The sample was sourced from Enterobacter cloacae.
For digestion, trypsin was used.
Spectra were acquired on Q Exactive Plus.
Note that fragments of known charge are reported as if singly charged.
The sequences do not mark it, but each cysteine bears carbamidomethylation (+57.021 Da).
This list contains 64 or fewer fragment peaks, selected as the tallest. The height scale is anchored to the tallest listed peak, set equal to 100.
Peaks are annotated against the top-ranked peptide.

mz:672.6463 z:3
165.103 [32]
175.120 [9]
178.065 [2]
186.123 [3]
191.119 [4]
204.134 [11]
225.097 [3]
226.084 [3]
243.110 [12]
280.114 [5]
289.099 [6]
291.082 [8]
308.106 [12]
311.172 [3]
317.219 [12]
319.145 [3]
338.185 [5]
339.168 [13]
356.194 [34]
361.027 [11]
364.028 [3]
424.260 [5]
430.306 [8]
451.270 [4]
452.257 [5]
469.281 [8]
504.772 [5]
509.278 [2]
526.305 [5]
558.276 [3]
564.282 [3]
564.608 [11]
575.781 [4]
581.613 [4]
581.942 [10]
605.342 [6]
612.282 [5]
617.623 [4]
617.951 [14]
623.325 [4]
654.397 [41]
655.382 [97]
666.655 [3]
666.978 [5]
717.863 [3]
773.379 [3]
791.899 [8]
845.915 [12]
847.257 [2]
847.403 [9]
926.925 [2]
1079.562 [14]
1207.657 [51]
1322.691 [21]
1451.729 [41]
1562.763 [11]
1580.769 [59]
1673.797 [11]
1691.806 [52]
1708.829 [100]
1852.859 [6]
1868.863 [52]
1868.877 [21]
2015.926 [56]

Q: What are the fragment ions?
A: [(175.120, "y1"), (280.114, "a2"), (289.099, "internal-CQ"), (308.106, "b2"), (504.772, "y8++"), (666.978, "parent-NH3+++"), (845.915, "y14-H2O++"), (1079.562, "y9"), (1207.657, "y10"), (1322.691, "y11"), (1451.729, "y12"), (1562.763, "y13-H2O"), (1580.769, "y13"), (1691.806, "y14-NH3"), (1708.829, "y14"), (1868.863, "y15"), (2015.926, "parent")]

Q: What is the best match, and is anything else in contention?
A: FCQEEDKATQRPYTSR (99%)

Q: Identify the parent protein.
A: Fructose-1,6-bisphosphatase class 1 (fbp, A0ABD0BNW0), residues 223 to 238; it is shared, with other genes numbering 1.

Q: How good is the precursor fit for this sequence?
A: The expected m/z is 672.6462, making the error +0.2 ppm.

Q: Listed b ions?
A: b2.